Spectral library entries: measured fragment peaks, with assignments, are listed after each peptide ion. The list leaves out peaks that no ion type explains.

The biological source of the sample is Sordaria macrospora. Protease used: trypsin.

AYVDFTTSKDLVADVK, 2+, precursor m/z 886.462
<pre>
* 129.102 -> 259 y1-H2O
* 130.086 -> 219 y1-NH3
* 136.076 -> 328 imm. Y
* 147.113 -> 384 y1
* 207.113 -> 693 a2
* 235.107 -> 1000 b2
* 246.181 -> 749 y2
* 334.177 -> 146 b3
* 361.208 -> 161 y3
* 378.166 -> 114 int(YVD)
* 432.246 -> 273 y4
* 449.204 -> 258 b4
* 531.316 -> 112 y5
* 568.279 -> 109 a5
* 596.272 -> 79 b5
* 644.399 -> 182 y6
* 662.361 -> 221 y12 2+
* 697.320 -> 67 b6
* 719.876 -> 185 y13 2+
* 759.426 -> 221 y7
* 760.410 -> 97 y14-H2O 2+
* 769.412 -> 370 y14 2+
* 850.943 -> 117 y15 2+
* 877.455 -> 113 p-H2O 2+
* 974.550 -> 368 y9
* 1075.598 -> 549 y10
* 1128.528 -> 221 b10
* 1176.650 -> 656 y11
* 1241.601 -> 202 b11
* 1323.719 -> 317 y12
* 1340.664 -> 126 b12
* 1438.740 -> 563 y13
* 1526.733 -> 359 b14
* 1537.798 -> 173 y14
</pre>
Match confidence: 99%

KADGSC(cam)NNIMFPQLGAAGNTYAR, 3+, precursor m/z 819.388
<pre>
* 175.119 -> 44 y1
* 226.118 -> 320 int(PQ)
* 245.130 -> 10 int(IM)
* 246.156 -> 16 y2
* 339.202 -> 98 int(PQL)
* 373.187 -> 30 int(FPQ)
* 396.222 -> 24 int(PQLG)
* 510.266 -> 11 y4
* 624.304 -> 29 y5
* 681.329 -> 255 y6
* 733.294 -> 24 b7
* 752.367 -> 281 y7
* 823.406 -> 171 y8
* 830.299 -> 26 b8-NH3
* 847.335 -> 206 b8
* 863.396 -> 32 y9-NH3
* 880.426 -> 1000 y9
* 932.424 -> 35 a9
* 943.395 -> 28 b9-NH3
* 960.417 -> 305 b9
* 993.510 -> 448 y10
* 1015.458 -> 10 b20-H2O 2+
* 1063.468 -> 11 a10
* 1073.448 -> 18 b10-H2O
* 1074.431 -> 53 b10-NH3
* 1091.462 -> 280 b10
* 1103.554 -> 21 y11-H2O
* 1104.541 -> 64 y11-NH3
* 1121.575 -> 144 y11
* 1201.590 -> 97 y12-NH3
* 1210.530 -> 61 a11
* 1218.626 -> 549 y12
* 1221.512 -> 80 b11-NH3
* 1238.523 -> 273 b11
* 1365.671 -> 130 y13
* 1463.617 -> 24 b13
* 1496.722 -> 52 y14
</pre>
Match confidence: 99%

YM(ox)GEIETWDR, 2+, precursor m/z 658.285
<pre>
* 136.076 -> 416 imm. Y
* 159.092 -> 15 imm. W
* 175.119 -> 193 y1
* 205.064 -> 50 int(M(ox)G)
* 247.107 -> 157 b2-CH4SO
* 290.145 -> 44 y2
* 304.127 -> 29 b3-CH4SO
* 311.106 -> 182 b2
* 334.106 -> 62 int(M(ox)GE)
* 368.127 -> 55 b3
* 433.172 -> 29 b4-CH4SO
* 447.190 -> 11 int(M(ox)GEI)
* 459.198 -> 14 y3-NH3
* 469.176 -> 32 a4
* 476.224 -> 47 y3
* 497.169 -> 61 b4
* 544.756 -> 53 y9-CH4SO 2+
* 576.759 -> 16 y9 2+
* 577.272 -> 239 y4
* 626.285 -> 150 p-CH4SO 2+
* 688.307 -> 43 y5-H2O
* 706.312 -> 291 y5
* 801.390 -> 12 y6-H2O
* 819.400 -> 360 y6
* 930.424 -> 14 y7-H2O
* 948.433 -> 91 y7
* 987.444 -> 52 y8-H2O
* 1005.462 -> 1000 y8
* 1088.505 -> 70 y9-CH4SO
</pre>
Match confidence: 99%